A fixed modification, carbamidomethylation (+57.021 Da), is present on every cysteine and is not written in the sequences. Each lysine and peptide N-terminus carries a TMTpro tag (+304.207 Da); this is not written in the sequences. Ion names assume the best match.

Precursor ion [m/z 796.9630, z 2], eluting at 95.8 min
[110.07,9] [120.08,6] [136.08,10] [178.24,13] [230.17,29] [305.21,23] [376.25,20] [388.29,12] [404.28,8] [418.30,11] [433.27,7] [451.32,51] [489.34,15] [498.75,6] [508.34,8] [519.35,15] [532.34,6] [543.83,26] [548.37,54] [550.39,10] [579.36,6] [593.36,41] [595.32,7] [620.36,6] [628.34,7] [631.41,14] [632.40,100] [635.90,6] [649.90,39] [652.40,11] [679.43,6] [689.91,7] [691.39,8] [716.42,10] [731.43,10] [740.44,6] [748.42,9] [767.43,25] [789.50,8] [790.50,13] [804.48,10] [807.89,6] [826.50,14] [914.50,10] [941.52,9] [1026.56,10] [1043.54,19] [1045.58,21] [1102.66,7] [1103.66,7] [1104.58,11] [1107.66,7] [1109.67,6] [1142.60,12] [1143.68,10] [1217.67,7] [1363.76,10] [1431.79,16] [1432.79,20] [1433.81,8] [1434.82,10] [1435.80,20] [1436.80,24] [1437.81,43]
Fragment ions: 451.32 [y1 +K], 550.39 [y2 +V], 679.43 [y3 +E], 826.50 [y4 +F], 941.52 [y5 +D], 1104.58 [y6 +Y], 1217.67 [y7 +L], 376.25 [b1 +A], 489.34 [b2 +L], 652.40 [b3 +Y], 767.43 [b4 +D], 914.50 [b5 +F], 1043.54 [b6 +E], 1142.60 [b7 +V], 120.08 [immonium F], 136.08 [immonium Y], 305.21 [whole tag]
Ranking:
- ALYDFEVK, very high
Chemical formula: C63[13C]14H119N11[15N]4O20 | Calculated monoisotopic mass: 1591.9107 Da | Error: +0.5 ppm | Backbone bonds with an ion: 7 of 7 | From protein: E3 ubiquitin-protein ligase SH3RF1 (SH3RF1, Q7Z6J0) | Residues: 203-210 | Species: Homo sapiens | Observed mass: 1591.911 Da

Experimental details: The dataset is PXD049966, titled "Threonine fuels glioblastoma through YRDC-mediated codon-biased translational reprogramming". The sample derives from Homo sapiens. Sample conditions: strain: GSC456; material: glioblastoma stem cells; health: glioblastoma; fraction: 04. Proteins were digested with trypsin. Instrument: Orbitrap Fusion Lumos (fragmentation by HCD).